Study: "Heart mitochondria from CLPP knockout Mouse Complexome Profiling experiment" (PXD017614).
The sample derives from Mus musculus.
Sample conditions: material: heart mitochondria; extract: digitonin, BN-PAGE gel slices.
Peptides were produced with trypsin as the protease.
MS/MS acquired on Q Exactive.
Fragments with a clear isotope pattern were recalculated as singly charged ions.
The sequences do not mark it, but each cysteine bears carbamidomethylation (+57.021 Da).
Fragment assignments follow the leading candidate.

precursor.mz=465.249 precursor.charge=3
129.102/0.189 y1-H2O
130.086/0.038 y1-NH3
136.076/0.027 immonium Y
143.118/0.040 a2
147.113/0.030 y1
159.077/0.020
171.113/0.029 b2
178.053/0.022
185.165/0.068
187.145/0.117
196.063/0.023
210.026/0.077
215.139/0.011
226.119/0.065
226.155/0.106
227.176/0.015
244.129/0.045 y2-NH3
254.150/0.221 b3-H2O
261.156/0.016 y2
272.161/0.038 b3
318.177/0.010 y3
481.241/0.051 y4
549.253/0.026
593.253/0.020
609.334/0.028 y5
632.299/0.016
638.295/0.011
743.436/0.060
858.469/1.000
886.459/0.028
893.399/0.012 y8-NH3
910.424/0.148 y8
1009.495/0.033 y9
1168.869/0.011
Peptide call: IGTLVGEDKYGNK (prob. 0.99)
Mods: none | Formula: C61H100N16O21 | Share of listed intensity explained: 36% | Backbone bonds with an ion: 9 of 12 | Protein match: NADH dehydrogenase [ubiquinone] 1 alpha subcomplex subunit 12 (Ndufa12, Q7TMF3) | Organism: Mus musculus | Order not shown by the fragments: I1-G2, G6-D8